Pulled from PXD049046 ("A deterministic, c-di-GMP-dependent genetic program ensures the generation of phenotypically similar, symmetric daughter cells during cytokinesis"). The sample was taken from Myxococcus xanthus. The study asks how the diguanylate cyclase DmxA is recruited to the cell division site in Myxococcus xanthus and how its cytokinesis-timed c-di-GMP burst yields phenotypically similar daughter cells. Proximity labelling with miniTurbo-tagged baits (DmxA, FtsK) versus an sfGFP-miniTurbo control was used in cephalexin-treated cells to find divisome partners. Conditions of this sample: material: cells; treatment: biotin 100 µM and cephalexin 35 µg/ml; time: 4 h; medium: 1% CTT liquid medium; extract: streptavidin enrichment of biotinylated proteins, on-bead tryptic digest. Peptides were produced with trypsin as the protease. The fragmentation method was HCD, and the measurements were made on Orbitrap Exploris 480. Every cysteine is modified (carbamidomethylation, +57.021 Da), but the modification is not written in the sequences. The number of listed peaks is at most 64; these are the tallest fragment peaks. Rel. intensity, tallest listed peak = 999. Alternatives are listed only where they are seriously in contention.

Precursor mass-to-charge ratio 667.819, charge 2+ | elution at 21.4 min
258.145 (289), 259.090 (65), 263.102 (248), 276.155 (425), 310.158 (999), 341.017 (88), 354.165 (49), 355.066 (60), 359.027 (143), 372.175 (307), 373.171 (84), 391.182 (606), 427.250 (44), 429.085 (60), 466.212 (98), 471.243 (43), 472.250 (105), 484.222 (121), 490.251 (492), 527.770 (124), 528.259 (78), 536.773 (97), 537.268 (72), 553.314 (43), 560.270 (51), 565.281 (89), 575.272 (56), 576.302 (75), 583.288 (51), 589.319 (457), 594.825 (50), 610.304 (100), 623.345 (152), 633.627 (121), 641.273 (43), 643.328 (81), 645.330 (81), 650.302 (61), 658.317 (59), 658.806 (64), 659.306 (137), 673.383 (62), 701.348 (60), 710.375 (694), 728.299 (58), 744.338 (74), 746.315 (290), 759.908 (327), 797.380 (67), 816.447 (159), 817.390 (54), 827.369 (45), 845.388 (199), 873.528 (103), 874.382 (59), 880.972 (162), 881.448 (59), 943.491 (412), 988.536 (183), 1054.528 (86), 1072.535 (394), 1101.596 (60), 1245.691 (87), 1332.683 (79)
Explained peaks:
- 276.155: y2+
- 391.182: y3+
- 490.251: y4+
- 589.319: y5+
- 943.491: y6+
- 472.250: y6++
- 1072.535: y7+
- 536.773: y7++
- 610.304: y8++
- 263.102: b2+
- 746.315: b4+
- 845.388: b5+
- 258.145: y2-H2O+
- 373.171: y3-H2O+
- 1054.528: y7-H2O+
- 527.770: y7-H2O++
- 528.259: y7-NH3++
- 827.369: b5-H2O+
- 817.390: a5+
- 659.306: precursor-NH3++
- 466.212: int EK(bio)-H2O
- 484.222: int EK(bio)
- 553.314: int K(bio)VV
- 565.281: int EK(bio)V-H2O
- 583.288: int EK(bio)V
Sequences that fit:
  DFEK(bio)VVDEK [high]
PTMs: biotinylation on K4; Chemical formula: C59H91N13O20S; Matched intensity: 50%; Backbone bonds with an ion: 7 of 8; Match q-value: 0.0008